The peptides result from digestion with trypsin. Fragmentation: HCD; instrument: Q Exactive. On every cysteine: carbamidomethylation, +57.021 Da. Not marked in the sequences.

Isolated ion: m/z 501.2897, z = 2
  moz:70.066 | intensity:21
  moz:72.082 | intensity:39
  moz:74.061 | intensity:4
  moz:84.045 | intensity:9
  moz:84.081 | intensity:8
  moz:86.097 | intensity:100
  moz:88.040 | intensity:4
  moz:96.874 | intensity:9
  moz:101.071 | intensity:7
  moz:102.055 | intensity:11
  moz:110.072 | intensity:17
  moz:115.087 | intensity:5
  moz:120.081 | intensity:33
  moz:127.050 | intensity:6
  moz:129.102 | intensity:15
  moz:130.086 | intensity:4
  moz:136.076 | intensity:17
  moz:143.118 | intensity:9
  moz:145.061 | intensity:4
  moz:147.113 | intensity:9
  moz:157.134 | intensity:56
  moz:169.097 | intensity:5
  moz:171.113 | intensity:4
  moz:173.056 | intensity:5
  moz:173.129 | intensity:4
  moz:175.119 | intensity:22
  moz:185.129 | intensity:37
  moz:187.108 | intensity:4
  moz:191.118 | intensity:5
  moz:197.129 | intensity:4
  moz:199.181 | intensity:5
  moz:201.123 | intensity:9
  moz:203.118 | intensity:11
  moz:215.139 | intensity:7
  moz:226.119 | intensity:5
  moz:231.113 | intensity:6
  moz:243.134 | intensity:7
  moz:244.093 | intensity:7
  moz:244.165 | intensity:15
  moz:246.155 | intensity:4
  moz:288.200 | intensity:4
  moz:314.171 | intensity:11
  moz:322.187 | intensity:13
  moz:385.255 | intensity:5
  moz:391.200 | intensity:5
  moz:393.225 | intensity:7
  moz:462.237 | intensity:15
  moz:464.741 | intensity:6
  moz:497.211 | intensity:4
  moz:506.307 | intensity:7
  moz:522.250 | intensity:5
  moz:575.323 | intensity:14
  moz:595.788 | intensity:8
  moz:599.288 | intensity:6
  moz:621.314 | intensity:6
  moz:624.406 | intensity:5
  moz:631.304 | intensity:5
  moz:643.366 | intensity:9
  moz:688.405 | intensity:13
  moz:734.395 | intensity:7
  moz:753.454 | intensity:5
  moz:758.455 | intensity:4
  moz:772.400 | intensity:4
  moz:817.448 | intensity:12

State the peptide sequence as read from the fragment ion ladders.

Neutral mass 1000.565 Da (precursor m/z 501.2897, 2+).

With water plus a proton (19.018) as the starting point, the y ladder from the C-terminus reads:
y1 147.113: +128.095 = K
y2 244.165: +97.052 = P
y3 391.200: +147.035 = M(+15.99)
y4 462.237: +71.037 = A
y5 575.323: +113.086 = L/I
y6 688.405: +113.082 = L/I
y7 817.448: +129.043 = E
Remaining mass between the last y ion and MH+: 184.12 = maybe A + L/I; order not shown

The b series goes from the N-terminus, and its starting value is a proton (1.007):
b2 185.129: +184.122 = maybe A + L/I; order not shown
b3 314.171: +129.042 = E

Result: <184.122>ELLAM(ox)PK, incomplete where a mass is shown. L is written for L/I.

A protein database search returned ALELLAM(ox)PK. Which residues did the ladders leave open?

AL weighs 184.121, for the gap of 184.122.
Its calculated mass is 1000.563 Da, and the precursor gives 1000.565.

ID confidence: very high
Ion assignments:
86.097,imm. L/I
157.134,a(2)
185.129,b(2)
70.066,imm. P
129.102,y(1)-H2O
462.237,y(4)
244.165,y(2)
575.323,y(5)
688.405,y(6)
817.448,y(7)
314.171,b(3)
102.055,imm. E
147.113,y(1)
84.045,imm. E-H2O
84.081,imm. K-NH3
243.134,LE internal
215.139,LE-CO internal
391.200,y(3)
624.406,y(6)-CH4SO
753.454,y(7)-CH4SO
130.086,y(1)-NH3